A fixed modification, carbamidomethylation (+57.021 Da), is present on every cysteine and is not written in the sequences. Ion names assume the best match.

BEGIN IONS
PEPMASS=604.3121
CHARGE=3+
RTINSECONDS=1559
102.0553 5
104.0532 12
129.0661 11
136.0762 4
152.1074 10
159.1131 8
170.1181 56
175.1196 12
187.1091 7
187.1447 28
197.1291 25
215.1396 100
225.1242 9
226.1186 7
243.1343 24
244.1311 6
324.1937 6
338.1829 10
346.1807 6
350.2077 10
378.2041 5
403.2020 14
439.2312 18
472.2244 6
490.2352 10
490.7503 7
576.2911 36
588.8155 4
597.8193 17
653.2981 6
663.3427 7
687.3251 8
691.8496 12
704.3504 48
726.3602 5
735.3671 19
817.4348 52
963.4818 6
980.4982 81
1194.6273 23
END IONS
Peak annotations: 175.1196 is y1 +R, 338.1829 is y2 +Y, 439.2312 is y3 +T, 576.2911 is y4 +H, 704.3504 is y5 +Q, 817.4348 is y6 +I, 980.4982 is y7 +Y, 490.7503 is y7 2+, 1194.6273 is y8 +K(hib), 597.8193 is y8 2+, 663.3427 is y9 2+ +M, 691.8496 is y10 2+ +G, 735.3671 is y11 2+ +S, 243.1343 is b2 +EI, 687.3251 is y5-NH3, 588.8155 is y8-H2O 2+, 726.3602 is y11-H2O 2+, 225.1242 is b2-H2O, 324.1937 is b3-H2O, 102.0553 is a1, 215.1396 is a2, 159.1131 is int(VS-CO), 187.1091 is int(VS), 226.1186 is int(VSG-H2O), 244.1311 is int(VSG), 346.1807 is int(MK(hib)), 350.2077 is int(K(hib)Y-CO), 378.2041 is int(K(hib)Y), 403.2020 is int(GMK(hib)), 490.2352 is int(SGMK(hib)), 104.0532 is M immonium, 136.0762 is Y immonium
Possible peptides: {"EIVSGMK(hib)YIQHTYR": "90%"}
Elemental formula: C81H127N21O24S
Calculated monoisotopic mass: 1809.9084 Da
Error: +3.4 ppm
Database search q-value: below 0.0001
Species: Mus musculus
Neutral mass: 1809.914 Da
Residues whose order the peaks leave open: E1-I2

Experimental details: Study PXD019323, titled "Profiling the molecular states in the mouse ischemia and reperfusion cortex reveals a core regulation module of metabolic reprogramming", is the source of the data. The sample under study is from Mus musculus. The proteins underwent trypsin digestion. Fragmentation was carried out by HCD, with Q Exactive Plus as the instrument.